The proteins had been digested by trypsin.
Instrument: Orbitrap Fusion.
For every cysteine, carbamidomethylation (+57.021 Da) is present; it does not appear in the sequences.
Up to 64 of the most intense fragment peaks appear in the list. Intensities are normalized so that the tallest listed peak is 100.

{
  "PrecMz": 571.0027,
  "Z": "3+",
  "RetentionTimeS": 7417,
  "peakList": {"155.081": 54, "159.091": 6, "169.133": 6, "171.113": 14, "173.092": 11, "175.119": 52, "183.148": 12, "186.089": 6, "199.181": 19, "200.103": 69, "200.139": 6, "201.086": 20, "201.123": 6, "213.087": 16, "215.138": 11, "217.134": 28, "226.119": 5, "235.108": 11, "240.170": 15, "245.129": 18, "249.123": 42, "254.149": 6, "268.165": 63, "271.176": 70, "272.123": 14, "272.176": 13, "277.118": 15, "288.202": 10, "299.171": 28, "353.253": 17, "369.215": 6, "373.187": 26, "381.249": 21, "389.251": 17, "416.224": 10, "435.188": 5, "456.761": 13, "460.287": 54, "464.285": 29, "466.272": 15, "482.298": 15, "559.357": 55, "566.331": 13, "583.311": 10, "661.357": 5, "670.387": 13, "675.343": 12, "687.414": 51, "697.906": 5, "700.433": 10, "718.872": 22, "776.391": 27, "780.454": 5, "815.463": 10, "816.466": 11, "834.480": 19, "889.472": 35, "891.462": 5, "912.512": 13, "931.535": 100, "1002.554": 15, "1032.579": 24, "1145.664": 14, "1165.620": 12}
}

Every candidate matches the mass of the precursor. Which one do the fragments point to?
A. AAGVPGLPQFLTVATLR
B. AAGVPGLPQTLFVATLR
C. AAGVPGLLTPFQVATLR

The peptide is AAGVPGLLTPFQVATLR (C). A count of matched b and y ions gives 9 for A, 9 for B and 15 for C.

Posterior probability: 0.99
Marked peaks: internal PG at 155.08, internal GL at 171.11, internal AT at 173.09, y1 at 175.12, b3 at 200.10, internal LT at 215.14, internal PF-CO at 217.13, internal PF at 245.13, internal GVP at 254.15, internal PGL at 268.17, y2-NH3 at 271.18, y2 at 288.20, b4 at 299.17, internal PFQ at 373.19, internal PGLL at 381.25, y3 at 389.25, y4 at 460.29, y8²⁺ at 466.27, internal PGLLT at 482.30, y5 at 559.36, b7 at 566.33, y6-NH3 at 670.39, y6 at 687.41, y13-H2O²⁺ at 697.91, b9 at 780.45, y7-H2O at 816.47, y7 at 834.48, y8 at 931.54, y9 at 1032.58, y10 at 1145.66